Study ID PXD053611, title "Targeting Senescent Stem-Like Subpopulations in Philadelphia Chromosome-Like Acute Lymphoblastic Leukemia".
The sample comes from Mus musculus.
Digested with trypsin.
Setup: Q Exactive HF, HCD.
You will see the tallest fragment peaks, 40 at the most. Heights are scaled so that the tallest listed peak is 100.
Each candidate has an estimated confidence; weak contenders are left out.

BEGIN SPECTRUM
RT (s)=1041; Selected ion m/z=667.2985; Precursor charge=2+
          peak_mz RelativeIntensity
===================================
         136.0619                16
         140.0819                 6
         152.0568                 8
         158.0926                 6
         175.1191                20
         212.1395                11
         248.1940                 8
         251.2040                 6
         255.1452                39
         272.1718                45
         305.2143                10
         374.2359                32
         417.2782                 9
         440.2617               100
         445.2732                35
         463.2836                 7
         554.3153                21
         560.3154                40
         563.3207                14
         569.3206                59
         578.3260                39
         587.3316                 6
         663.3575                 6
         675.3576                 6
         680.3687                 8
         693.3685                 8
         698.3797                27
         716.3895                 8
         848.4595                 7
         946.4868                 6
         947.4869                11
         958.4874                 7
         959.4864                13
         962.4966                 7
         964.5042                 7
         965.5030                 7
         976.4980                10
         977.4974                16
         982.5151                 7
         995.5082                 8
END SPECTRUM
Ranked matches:
- [+304.2071]-S[+79.9663]APS[+79.9663]SPAPR - likely, 75%
- [+304.2071]-S[+79.9663]APSS[+79.9663]PAPR - long shot, 20%
The doubt is over which residue is modified.
Source protein: DENN domain-containing protein 4B (Dennd4b, Q3U1Y4) | Protein positions: 732-740 | Observed mass: 1332.582 Da
What each peak is under the best match: 175.1191 is y1, 272.1718 is y2, 440.2617 is y4, 158.0926 is y1-NH3, 255.1452 is y2-NH3, 693.3685 is y7-H3PO4, 445.2732 is b2-H3PO4, 305.2143 is tag ion